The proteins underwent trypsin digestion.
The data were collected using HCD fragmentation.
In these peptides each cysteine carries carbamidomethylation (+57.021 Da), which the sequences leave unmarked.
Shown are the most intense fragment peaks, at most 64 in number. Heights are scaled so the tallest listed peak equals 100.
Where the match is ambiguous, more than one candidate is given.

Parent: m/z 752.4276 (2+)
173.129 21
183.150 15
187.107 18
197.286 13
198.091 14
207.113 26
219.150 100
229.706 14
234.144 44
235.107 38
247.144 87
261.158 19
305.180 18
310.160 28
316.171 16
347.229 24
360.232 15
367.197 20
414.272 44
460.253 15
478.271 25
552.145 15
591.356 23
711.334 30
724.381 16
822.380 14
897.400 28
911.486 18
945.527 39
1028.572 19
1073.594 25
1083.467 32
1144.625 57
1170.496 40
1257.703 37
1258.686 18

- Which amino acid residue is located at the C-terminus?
  Residue: lysine (K).

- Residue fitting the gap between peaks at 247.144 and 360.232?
  It works out to 113.088, which fits leucine or isoleucine (L/I) (residue mass 113.084).

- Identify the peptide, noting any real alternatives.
    VFLAQK(+226.08)LMISK - high

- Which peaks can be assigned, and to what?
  [(219.150, "a2"), (247.144, "b2"), (1144.625, "y8"), (234.144, "y2"), (945.527, "y6"), (1257.703, "y9"), (478.271, "y4"), (1073.594, "y7"), (347.229, "y3"), (591.356, "y5"), (261.158, "internal FL"), (360.232, "b3"), (460.253, "y4-H2O")]

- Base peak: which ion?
  m/z 219.150 = a2; the first 2 residues (VF), charge 1+, minus CO.

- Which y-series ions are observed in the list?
  y2, y3, y4, y5, y6, y7, y8 and y9.

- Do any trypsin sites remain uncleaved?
  Missed sites: 0.

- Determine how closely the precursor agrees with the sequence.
  A theoretical m/z of 752.4249 puts the error at +3.5 ppm.